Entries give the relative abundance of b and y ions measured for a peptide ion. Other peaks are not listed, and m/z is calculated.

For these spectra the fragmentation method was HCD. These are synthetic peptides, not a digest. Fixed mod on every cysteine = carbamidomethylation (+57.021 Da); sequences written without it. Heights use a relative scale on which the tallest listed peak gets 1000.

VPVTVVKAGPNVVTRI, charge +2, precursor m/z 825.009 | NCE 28
• 197.128 = 235 [b2]
• 288.203 = 25 [y2]
• 296.197 = 115 [b3]
• 389.251 = 45 [y3]
• 397.245 = 427 [b4]
• 488.319 = 75 [y4]
• 496.313 = 602 [b5]
• 527.822 = 110 [y10²⁺]
• 577.356 = 154 [y11²⁺]
• 595.381 = 359 [b6]
• 626.890 = 59 [y12²⁺]
• 677.414 = 381 [y13²⁺]
• 723.476 = 210 [b7]
• 726.948 = 86 [y14²⁺]
• 759.462 = 92 [b15²⁺]
• 775.475 = 793 [y15²⁺]
• 794.513 = 358 [b8]
• 798.483 = 290 [y7]
• 851.535 = 154 [b9]
• 855.505 = 916 [y8]
• 926.542 = 1000 [y9]
• 1054.637 = 687 [y10]
• 1153.705 = 621 [y11]
• 1161.699 = 28 [b12]
• 1252.774 = 148 [y12]
• 1260.767 = 21 [b13]
• 1353.821 = 145 [y13]
• 1452.890 = 99 [y14]

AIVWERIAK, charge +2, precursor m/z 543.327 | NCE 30
• 147.113 = 134 [y1]
• 185.128 = 678 [b2]
• 218.150 = 70 [y2]
• 284.197 = 137 [b3]
• 331.234 = 19 [y3]
• 378.214 = 27 [b6²⁺]
• 401.732 = 152 [y6²⁺]
• 434.756 = 5 [b7²⁺]
• 451.266 = 784 [y7²⁺]
• 470.274 = 27 [b8²⁺]
• 470.276 = 27 [b4]
• 487.335 = 90 [y4]
• 507.808 = 113 [y8²⁺]
• 616.378 = 258 [y5]
• 755.420 = 115 [b6]
• 802.457 = 1000 [y6]
• 868.504 = 71 [b7]
• 901.525 = 873 [y7]
• 939.541 = 130 [b8]

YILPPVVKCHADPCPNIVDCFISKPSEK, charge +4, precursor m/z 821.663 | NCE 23
• 147.113 = 28 [y1]
• 277.155 = 766 [b2]
• 390.239 = 265 [b3]
• 460.240 = 47 [y4]
• 487.292 = 18 [b4]
• 548.279 = 23 [y9²⁺]
• 588.335 = 10 [y5]
• 604.336 = 16 [b10²⁺]
• 605.792 = 13 [y10²⁺]
• 621.308 = 16 [b16³⁺]
• 630.974 = 39 [y16³⁺]
• 639.855 = 26 [b11²⁺]
• 675.367 = 40 [y6]
• 697.368 = 103 [b12²⁺]
• 730.368 = 28 [b19³⁺]
• 788.451 = 24 [y7]
• 817.416 = 133 [y14²⁺]
• 825.910 = 14 [b14²⁺]
• 834.724 = 15 [y21³⁺]
• 931.458 = 35 [b16²⁺]
• 933.121 = 148 [y24³⁺]
• 935.520 = 23 [y8]
• 945.958 = 154 [y16²⁺]
• 965.471 = 1000 [y25³⁺]
• 974.489 = 13 [b25³⁺]
• 988.000 = 17 [b17²⁺]
• 1003.166 = 266 [y26³⁺]
• 1003.499 = 546 [b26³⁺]
• 1095.550 = 42 [y9]
• 1210.577 = 27 [y10]

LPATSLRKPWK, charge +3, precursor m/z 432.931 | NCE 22
• 147.113 = 10 [y1]
• 211.144 = 42 [b2]
• 282.181 = 4 [b3]
• 383.229 = 4 [b4]
• 430.245 = 8 [y3]
• 457.782 = 5 [y7²⁺]
• 508.306 = 32 [y8²⁺]
• 543.825 = 312 [y9²⁺]
• 558.340 = 2 [y4]
• 575.840 = 11 [b10²⁺]
• 583.345 = 124 [b6]
• 592.351 = 1000 [y10²⁺]
• 914.557 = 2 [y7]
• 1015.605 = 3 [y8]

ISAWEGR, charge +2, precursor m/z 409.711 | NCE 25
• 175.119 = 19 [y1]
• 201.123 = 195 [b2]
• 232.140 = 96 [y2]
• 272.160 = 7 [b3]
• 274.135 = 27 [y4²⁺]
• 309.653 = 24 [y5²⁺]
• 353.169 = 10 [y6²⁺]
• 361.183 = 123 [y3]
• 458.240 = 4 [b4]
• 547.262 = 272 [y4]
• 618.299 = 703 [y5]
• 705.331 = 1000 [y6]

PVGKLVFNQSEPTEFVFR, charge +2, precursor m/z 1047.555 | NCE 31
• 175.119 = 138 [y1]
• 197.128 = 205 [b2]
• 254.150 = 126 [b3]
• 322.187 = 96 [y2]
• 382.245 = 428 [b4]
• 421.256 = 60 [y3]
• 495.329 = 451 [b5]
• 568.324 = 186 [y4]
• 594.397 = 402 [b6]
• 697.367 = 36 [y5]
• 741.466 = 169 [b7]
• 798.414 = 20 [y6]
• 800.394 = 17 [y13²⁺]
• 855.509 = 57 [b8]
• 895.467 = 709 [y7]
• 920.983 = 89 [y15²⁺]
• 949.494 = 217 [y16²⁺]
• 983.567 = 67 [b9]
• 999.028 = 49 [y17²⁺]
• 1024.510 = 159 [y8]
• 1111.542 = 423 [y9]
• 1199.642 = 75 [b11]
• 1239.600 = 250 [y10]
• 1353.643 = 501 [y11]
• 1500.712 = 1000 [y12]
• 1526.785 = 16 [b14]
• 1599.780 = 572 [y13]
• 1712.864 = 353 [y14]
• 1840.959 = 15 [y15]
• 1897.981 = 48 [y16]
• 1997.049 = 13 [y17]

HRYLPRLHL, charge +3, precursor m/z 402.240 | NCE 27
• 132.102 = 246 [y1]
• 147.587 = 18 [b2²⁺]
• 229.119 = 48 [b3²⁺]
• 269.161 = 46 [y2]
• 285.661 = 80 [b4²⁺]
• 294.167 = 39 [b2]
• 318.203 = 30 [y5²⁺]
• 382.245 = 11 [y3]
• 412.238 = 261 [b6²⁺]
• 457.231 = 27 [b3]
• 468.780 = 120 [b7²⁺]
• 534.327 = 21 [y8²⁺]
• 537.309 = 1000 [b8²⁺]
• 570.315 = 52 [b4]
• 635.399 = 144 [y5]
• 748.483 = 11 [y6]
• 936.553 = 12 [b7]

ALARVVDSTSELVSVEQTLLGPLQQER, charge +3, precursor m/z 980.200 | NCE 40
• 175.119 = 354 [y1]
• 185.128 = 86 [b2]
• 304.162 = 50 [y2]
• 412.267 = 53 [b4]
• 432.220 = 94 [y3]
• 457.259 = 36 [b9²⁺]
• 560.279 = 67 [y4]
• 565.296 = 99 [b11²⁺]
• 610.404 = 72 [b6]
• 621.838 = 74 [b12²⁺]
• 714.888 = 29 [b14²⁺]
• 725.430 = 275 [b7]
• 770.416 = 473 [y6]
• 812.462 = 58 [b8]
• 827.437 = 1000 [y7]
• 828.944 = 35 [b16²⁺]
• 913.510 = 105 [b9]
• 940.521 = 464 [y8]
• 1000.542 = 85 [b10]
• 1053.605 = 178 [y9]
• 1129.585 = 570 [b11]
• 1154.653 = 125 [y10]
• 1242.669 = 235 [b12]
• 1282.711 = 66 [y11]
• 1341.737 = 182 [b13]
• 1411.754 = 128 [y12]
• 1428.769 = 59 [b14]
• 1527.838 = 40 [b15]
• 1597.854 = 37 [y14]
• 1656.880 = 44 [b16]

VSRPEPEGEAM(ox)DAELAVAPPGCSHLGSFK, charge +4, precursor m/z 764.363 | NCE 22
• 147.113 = 15 [y1]
• 187.108 = 15 [b2]
• 294.181 = 8 [y2]
• 343.209 = 37 [b3]
• 398.203 = 20 [b7²⁺]
• 491.235 = 39 [b9²⁺]
• 514.270 = 15 [y15³⁺]
• 526.754 = 64 [b10²⁺]
• 545.261 = 30 [y10²⁺]
• 557.284 = 10 [y16³⁺]
• 569.304 = 46 [b5]
• 593.787 = 1000 [y11²⁺]
• 600.272 = 76 [b11²⁺]
• 629.306 = 385 [y12²⁺]
• 657.785 = 103 [b12²⁺]
• 668.317 = 25 [y19³⁺]
• 678.840 = 253 [y13²⁺]
• 688.378 = 11 [y6]
• 691.996 = 23 [y20³⁺]
• 693.304 = 163 [b13²⁺]
• 714.359 = 392 [y14²⁺]
• 770.901 = 212 [y15²⁺]
• 795.400 = 47 [b7]
• 814.367 = 190 [b15²⁺]
• 835.422 = 121 [y16²⁺]
• 849.886 = 216 [b16²⁺]
• 852.421 = 23 [b8]
• 870.941 = 44 [y17²⁺]
• 899.420 = 101 [b17²⁺]
• 928.454 = 55 [y18²⁺]
• 934.938 = 85 [b18²⁺]
• 935.440 = 83 [y8]
• 981.464 = 58 [b9]
• 1001.972 = 29 [y19²⁺]
• 1037.490 = 45 [y20²⁺]
• 1052.501 = 30 [b10]
• 1089.515 = 47 [y10]
• 1186.567 = 92 [y11]
• 1257.604 = 22 [y12]
• 1385.600 = 12 [b13]
• 1514.643 = 13 [b14]

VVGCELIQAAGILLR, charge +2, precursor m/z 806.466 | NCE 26
• 175.119 = 92 [y1]
• 199.144 = 173 [b2]
• 256.166 = 44 [b3]
• 288.203 = 89 [y2]
• 401.287 = 261 [y3]
• 416.196 = 84 [b4]
• 514.371 = 54 [y4]
• 545.239 = 114 [b5]
• 571.393 = 325 [y5]
• 642.430 = 352 [y6]
• 658.323 = 231 [b6]
• 678.887 = 22 [y12²⁺]
• 707.398 = 52 [y13²⁺]
• 713.467 = 494 [y7]
• 756.932 = 49 [y14²⁺]
• 771.407 = 152 [b7]
• 841.525 = 1000 [y8]
• 899.466 = 79 [b8]
• 954.609 = 657 [y9]
• 970.503 = 60 [b9]
• 1041.540 = 47 [b10]
• 1067.693 = 359 [y10]
• 1098.561 = 24 [b11]
• 1196.736 = 220 [y11]
• 1211.645 = 38 [b12]
• 1324.729 = 13 [b13]
• 1356.767 = 27 [y12]
• 1413.788 = 304 [y13]

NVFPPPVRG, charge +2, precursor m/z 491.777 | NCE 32
• 214.119 = 312 [b2]
• 214.634 = 6 [y4²⁺]
• 263.161 = 107 [y5²⁺]
• 311.687 = 276 [y6²⁺]
• 331.209 = 4 [y3]
• 361.187 = 147 [b3]
• 385.221 = 19 [y7²⁺]
• 428.262 = 71 [y4]
• 525.314 = 401 [y5]
• 622.367 = 1000 [y6]
• 751.414 = 7 [b7]
• 769.436 = 421 [y7]

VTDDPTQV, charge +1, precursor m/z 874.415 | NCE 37
• 201.123 = 955 [b2]
• 246.145 = 864 [y2]
• 316.150 = 247 [b3]
• 347.193 = 428 [y3]
• 431.177 = 1000 [b4]
• 444.245 = 725 [y4]
• 528.230 = 150 [b5]
• 629.278 = 80 [b6]
• 757.336 = 88 [b7]

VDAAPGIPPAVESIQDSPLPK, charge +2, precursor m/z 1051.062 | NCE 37
• 147.113 = 100 [y1]
• 215.103 = 467 [b2]
• 244.166 = 1000 [y2]
• 286.140 = 815 [b3]
• 357.177 = 215 [b4]
• 357.250 = 41 [y3]
• 454.230 = 67 [b5]
• 454.302 = 194 [y4]
• 511.251 = 117 [b6]
• 541.334 = 344 [y5]
• 624.335 = 83 [b7]
• 656.361 = 105 [y6]
• 690.872 = 79 [y13²⁺]
• 739.398 = 421 [y14²⁺]
• 784.420 = 159 [y7]
• 897.504 = 76 [y8]
• 984.536 = 190 [y9]
• 1113.579 = 123 [y10]
• 1204.621 = 26 [b13]
• 1212.647 = 80 [y11]
• 1283.684 = 97 [y12]
• 1380.737 = 164 [y13]
• 1477.790 = 695 [y14]
• 1744.948 = 36 [y17]